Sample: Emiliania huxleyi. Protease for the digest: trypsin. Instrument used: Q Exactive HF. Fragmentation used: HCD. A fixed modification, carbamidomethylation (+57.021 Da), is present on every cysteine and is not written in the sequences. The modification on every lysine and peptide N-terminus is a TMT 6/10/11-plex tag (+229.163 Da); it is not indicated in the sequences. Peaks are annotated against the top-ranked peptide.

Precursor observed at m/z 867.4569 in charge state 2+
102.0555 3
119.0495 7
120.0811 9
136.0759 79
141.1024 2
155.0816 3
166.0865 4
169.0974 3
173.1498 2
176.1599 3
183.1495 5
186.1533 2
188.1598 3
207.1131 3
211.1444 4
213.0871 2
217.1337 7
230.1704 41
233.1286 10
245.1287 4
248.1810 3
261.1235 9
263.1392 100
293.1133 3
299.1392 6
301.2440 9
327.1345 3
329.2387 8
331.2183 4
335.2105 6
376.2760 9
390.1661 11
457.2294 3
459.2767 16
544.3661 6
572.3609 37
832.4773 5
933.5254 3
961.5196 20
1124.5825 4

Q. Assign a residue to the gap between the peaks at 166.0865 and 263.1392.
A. The gap equals 97.0527 and corresponds to proline (P), which has a residue mass of 97.0528.

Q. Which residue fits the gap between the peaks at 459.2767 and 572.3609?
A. The two peaks differ by 113.0842; this matches leucine or isoleucine (L/I), residue mass 113.0841.

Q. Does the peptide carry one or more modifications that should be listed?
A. Nope.

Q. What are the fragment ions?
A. 166.0865 y1 | 263.1392 y2 | 331.2183 b1 | 459.2767 b2 | 572.3609 b3 | 832.4773 b5 | 961.5196 b6 | 1124.5825 b7 | 245.1287 y2-H2O | 544.3661 a3 | 933.5254 a6 | 183.1495 int LP-CO | 211.1444 int LP | 233.1286 int PY-CO | 261.1235 int PY | 293.1133 int YE | 299.1392 int YY-CO | 327.1345 int YY | 390.1661 int PYE | 102.0555 immonium E | 120.0811 immonium F | 136.0759 immonium Y | 230.1704 tag ion

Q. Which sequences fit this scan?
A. TQLPYEYYALPF [very high]

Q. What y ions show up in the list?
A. y1 and y2.

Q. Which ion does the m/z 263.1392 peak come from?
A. Identity of m/z 263.1392: y2 - the last 2 residues (PF), charge 1+.